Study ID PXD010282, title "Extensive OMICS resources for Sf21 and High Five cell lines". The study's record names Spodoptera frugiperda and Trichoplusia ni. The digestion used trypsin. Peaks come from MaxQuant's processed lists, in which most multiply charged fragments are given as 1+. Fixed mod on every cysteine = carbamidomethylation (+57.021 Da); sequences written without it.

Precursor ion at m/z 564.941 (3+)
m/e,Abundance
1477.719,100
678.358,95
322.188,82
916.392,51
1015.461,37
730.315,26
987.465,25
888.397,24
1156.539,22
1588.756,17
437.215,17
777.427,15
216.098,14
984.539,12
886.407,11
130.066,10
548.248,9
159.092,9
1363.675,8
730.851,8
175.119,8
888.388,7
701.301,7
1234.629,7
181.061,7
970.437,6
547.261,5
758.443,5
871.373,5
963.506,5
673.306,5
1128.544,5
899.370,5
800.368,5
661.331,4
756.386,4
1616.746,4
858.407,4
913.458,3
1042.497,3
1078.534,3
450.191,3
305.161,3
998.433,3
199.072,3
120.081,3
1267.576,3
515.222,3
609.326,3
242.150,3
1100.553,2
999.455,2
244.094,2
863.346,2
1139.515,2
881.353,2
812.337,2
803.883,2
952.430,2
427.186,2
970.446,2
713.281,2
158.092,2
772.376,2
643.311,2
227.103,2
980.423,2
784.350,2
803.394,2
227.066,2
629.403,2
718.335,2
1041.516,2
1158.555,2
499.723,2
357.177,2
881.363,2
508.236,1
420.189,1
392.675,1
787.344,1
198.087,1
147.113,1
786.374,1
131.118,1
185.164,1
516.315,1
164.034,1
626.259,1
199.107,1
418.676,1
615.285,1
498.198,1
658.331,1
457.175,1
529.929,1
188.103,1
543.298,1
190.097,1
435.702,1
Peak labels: 175.119 is y1 +R, 322.188 is y2 +F, 437.215 is y3 +D, 678.358 is y5 +LQ, 777.427 is y6 +V, 963.506 is y7 +W, 1078.534 is y8 +D, 1234.629 is y9 +R, 1363.675 is y10 +E, 1477.719 is y11 +N, 803.394 is y12²⁺ +Q, 216.098 is b2 +SQ, 615.285 is b5 +NER, 730.315 is b6 +D, 916.392 is b7 +W, 1015.461 is b8 +V, 508.236 is b8²⁺, 1128.544 is b9 +L, 158.092 is y1-NH3, 305.161 is y2-NH3, 420.189 is y3-NH3, 547.261 is y4-H2O, 548.248 is y4-NH3, 661.331 is y5-NH3, 730.851 is y11-NH3²⁺, 1588.756 is y12-NH3, 198.087 is b2-H2O, 199.072 is b2-NH3, 713.281 is b6-NH3, 899.370 is b7-NH3, 450.191 is b7-NH3²⁺, 998.433 is b8-NH3, 499.723 is b8-NH3²⁺, 188.103 is a2, 888.397 is a7, 987.465 is a8, 1100.553 is a9, 242.150 is internal LQ, 244.094 is internal NE, 357.177 is internal LQD, 515.222 is internal NERD, 120.081 is immonium F, 159.092 is immonium W
Best candidate: SQNERDWVLQDFR
ID confidence: very strong, 99%
Formula: C73H109N23O24
Monoisotopic mass: 1691.8016 Da
Bonds covered: 12 of 12
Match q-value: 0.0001
Order not fixed by the main ion series: none